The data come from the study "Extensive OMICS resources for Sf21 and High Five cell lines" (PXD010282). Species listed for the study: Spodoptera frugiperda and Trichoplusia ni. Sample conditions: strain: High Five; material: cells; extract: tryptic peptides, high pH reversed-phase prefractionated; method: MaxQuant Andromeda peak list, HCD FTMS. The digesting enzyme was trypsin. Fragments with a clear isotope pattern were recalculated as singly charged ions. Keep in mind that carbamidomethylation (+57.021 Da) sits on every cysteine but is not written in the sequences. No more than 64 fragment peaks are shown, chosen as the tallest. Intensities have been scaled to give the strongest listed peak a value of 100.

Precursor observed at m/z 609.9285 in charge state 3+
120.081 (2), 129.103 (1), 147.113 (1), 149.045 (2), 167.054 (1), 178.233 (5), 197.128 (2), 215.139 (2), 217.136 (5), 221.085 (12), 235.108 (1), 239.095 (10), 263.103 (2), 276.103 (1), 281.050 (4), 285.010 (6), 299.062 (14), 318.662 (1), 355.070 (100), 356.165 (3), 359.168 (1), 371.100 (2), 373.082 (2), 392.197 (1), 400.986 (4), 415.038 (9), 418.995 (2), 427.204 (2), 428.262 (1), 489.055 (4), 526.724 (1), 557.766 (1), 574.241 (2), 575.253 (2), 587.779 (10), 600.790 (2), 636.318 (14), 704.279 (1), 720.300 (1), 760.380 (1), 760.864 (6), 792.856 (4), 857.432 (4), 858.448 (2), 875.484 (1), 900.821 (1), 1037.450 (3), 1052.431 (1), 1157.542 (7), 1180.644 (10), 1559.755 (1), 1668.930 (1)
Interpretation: ELMAM(+15.99)QAGNDDPFNMK (90%)
Modifications: oxidation on M5 | Calculated mass: 1826.7637 Da | Bond coverage: 4 of 15 | Residues whose order the peaks leave open: E1-Q6, A7-D11, P12-F13, N14-M15
Fragment ions: 120.081 imm. F, 129.103 y1-H2O, 147.113 y1, 215.139 a2, 318.662 y5++, 356.165 b3-H2O, 392.197 y3, 427.204 b4-H2O, 574.241 b5-H2O, 636.318 y5, 720.300 b6